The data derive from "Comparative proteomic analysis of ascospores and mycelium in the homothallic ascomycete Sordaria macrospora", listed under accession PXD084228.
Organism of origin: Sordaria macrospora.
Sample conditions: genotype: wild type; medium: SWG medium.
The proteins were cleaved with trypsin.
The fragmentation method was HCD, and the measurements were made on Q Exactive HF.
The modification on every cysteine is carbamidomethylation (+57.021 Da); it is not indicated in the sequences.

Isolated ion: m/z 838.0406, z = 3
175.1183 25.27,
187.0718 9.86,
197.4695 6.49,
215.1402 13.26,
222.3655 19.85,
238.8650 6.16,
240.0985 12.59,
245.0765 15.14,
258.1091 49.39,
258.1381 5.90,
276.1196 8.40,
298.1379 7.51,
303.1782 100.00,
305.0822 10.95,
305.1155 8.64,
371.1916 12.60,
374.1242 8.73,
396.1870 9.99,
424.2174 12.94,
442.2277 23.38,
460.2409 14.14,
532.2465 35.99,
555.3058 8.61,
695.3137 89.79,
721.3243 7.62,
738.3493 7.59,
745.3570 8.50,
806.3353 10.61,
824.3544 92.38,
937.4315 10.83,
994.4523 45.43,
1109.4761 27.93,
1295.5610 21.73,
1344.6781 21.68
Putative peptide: SSTLALDGVDEEGEDGLEYNDQR - firm
Modified residues: none; Calculated monoisotopic mass: 2511.0885 Da; Precursor mass error: +4.6 ppm; Cleavages seen: 11 of 22; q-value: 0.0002; From protein: Ribose-phosphate pyrophosphokinase 1 (SMACR_01739, A0A8S9A267); Taxon: Sordaria macrospora; Measured neutral mass: 2511.100 Da; Order taken from the database: S1-T3, L4-A5, L6-E12, G13-E14, N20-D21
Matched peaks: 303.18 -> y2, 824.35 -> y6, 695.31 -> y5, 258.11 -> b3-H2O, 994.45 -> y8, 532.25 -> y4, 1109.48 -> y9, 175.12 -> y1, 442.23 -> b5-H2O, 1295.56 -> y11, 245.08 -> internal-DE, 460.24 -> b5, 215.14 -> internal-TL, 371.19 -> b4-H2O, 937.43 -> y7, 806.34 -> y6-H2O, 187.07 -> internal-EG, 555.31 -> b6-H2O, 276.12 -> b3